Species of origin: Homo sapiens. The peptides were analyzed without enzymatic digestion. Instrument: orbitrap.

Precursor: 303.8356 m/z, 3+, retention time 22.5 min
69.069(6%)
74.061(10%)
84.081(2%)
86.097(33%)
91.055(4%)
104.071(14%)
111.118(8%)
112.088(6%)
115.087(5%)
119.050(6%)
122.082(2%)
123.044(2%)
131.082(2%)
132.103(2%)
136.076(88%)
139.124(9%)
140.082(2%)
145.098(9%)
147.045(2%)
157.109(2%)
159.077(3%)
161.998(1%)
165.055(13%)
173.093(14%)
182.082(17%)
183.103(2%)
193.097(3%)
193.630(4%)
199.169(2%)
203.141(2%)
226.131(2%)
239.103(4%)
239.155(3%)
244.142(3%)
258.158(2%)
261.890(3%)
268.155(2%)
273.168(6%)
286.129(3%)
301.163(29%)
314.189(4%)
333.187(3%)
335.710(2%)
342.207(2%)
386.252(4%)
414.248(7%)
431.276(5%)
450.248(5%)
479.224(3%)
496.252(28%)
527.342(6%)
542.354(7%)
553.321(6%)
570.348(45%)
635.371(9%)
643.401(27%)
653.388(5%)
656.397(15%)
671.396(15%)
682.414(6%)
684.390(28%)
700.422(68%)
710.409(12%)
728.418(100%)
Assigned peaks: 182.082 -> y1 +Y, 239.103 -> y2 +G, 496.252 -> y4 +RT, 244.142 -> b2 +RS, 301.163 -> b3 +G, 414.248 -> b4 +I, 570.348 -> b5 +R, 671.396 -> b6 +T, 728.418 -> b7 +G, 479.224 -> y4-NH3, 226.131 -> b2-H2O, 553.321 -> b5-NH3, 653.388 -> b6-H2O, 710.409 -> b7-H2O, 273.168 -> a3, 386.252 -> a4, 542.354 -> a5, 643.401 -> a6, 700.422 -> a7, 131.082 -> internal TG-CO, 159.077 -> internal TG, 258.158 -> internal RT, 74.061 -> imm(T), 86.097 -> imm(L/I), 112.088 -> imm(R-NH3), 136.076 -> imm(Y)
Putative IDs:
1) RSGIRTGY (confident)
Formula: C38H64N14O12; Calculated mass: 908.4828 Da; Precursor error: +2.4 ppm; Bond coverage: 6 of 7; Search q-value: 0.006; Protein match: Fatty acid synthase (FASN, P49327); Organism: Homo sapiens; Measured neutral mass: 908.485 Da; Order taken from the database: R1-S2